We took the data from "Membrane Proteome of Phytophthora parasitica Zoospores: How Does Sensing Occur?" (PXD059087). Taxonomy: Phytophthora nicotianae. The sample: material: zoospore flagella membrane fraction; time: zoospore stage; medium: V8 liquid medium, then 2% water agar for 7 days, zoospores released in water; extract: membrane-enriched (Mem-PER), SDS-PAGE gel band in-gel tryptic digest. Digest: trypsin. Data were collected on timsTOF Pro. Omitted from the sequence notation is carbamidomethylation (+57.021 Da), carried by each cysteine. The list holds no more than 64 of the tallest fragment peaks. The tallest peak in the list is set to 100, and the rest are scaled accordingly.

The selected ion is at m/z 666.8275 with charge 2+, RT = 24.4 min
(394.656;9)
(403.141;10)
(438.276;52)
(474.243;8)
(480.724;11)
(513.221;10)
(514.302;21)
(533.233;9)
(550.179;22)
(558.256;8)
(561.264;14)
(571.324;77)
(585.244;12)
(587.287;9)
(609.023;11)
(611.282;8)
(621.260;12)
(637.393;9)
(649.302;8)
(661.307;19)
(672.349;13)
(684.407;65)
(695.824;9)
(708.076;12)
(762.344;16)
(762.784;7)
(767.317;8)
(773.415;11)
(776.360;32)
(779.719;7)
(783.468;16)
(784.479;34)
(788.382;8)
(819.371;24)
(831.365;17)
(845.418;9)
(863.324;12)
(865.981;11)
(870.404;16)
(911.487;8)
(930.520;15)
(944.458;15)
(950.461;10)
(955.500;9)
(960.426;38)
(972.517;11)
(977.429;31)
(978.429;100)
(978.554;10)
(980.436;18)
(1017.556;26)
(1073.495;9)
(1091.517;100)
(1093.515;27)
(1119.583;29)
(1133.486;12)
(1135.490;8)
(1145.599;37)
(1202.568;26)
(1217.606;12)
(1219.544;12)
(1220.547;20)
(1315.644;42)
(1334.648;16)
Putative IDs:
#1 DAESM[+15.9949]VIGPIER, 99%
Chemical formula: C55H93N15O21S; Calculated monoisotopic mass: 1331.6391 Da; Bond coverage: 7 of 11; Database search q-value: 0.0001; Source protein: Voltage-gated Ion Channel (VIC) Superfamily (AM587_10007864, W2IPR5); Position in protein: 444-455; Protein's organism: Phytophthora nicotianae
Fragment assignments:
514.302  y_4
571.324  y_5
684.407  y_6
783.468  y_7
930.520  y_8
1017.556  y_9
1217.606  y_11
403.141  b_4
550.179  b_5
762.344  b_7
819.371  b_8